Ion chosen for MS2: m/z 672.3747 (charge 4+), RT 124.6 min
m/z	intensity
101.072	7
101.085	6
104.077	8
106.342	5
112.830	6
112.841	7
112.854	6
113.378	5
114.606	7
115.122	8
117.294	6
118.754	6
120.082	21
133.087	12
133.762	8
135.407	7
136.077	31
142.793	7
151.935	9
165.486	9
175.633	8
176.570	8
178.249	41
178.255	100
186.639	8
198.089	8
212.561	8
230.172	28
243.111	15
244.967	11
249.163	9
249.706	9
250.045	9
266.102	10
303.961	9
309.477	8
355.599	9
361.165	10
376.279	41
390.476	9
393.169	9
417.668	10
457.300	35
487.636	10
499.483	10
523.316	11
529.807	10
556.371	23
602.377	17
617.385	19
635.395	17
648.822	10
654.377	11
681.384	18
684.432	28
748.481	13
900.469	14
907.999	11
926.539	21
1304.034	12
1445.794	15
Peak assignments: 376.279 is y1, 523.316 is y2, 681.384 is y4, 457.300 is b2, 556.371 is b3, 684.432 is b4, 926.539 is b6, 617.385 is y4-CH4SO, 101.072 is imm. Q, 136.077 is imm. Y, 230.172 is intact tag
Best candidate: [TMT6plex]-INVQQNIVELYGYLESAM[Oxidation]K[TMT6plex]
P(correct): 90%
Molecular formula: C115[13C]8H198N26[15N]2O36S
Error: +9.1 ppm
Share of listed intensity explained: 30%
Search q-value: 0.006
Organism: Desulfitobacterium hafniense
Measured neutral mass: 2685.470 Da
Residues whose order the peaks leave open: I1-N2, Q5-N6, I7-E15, S16-A17

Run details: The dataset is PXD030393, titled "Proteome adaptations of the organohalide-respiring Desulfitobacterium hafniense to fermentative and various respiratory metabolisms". This sample is of Desulfitobacterium hafniense DCB-2 origin. The digesting enzyme was trypsin. Instrument: Orbitrap Fusion Lumos (fragmentation by HCD).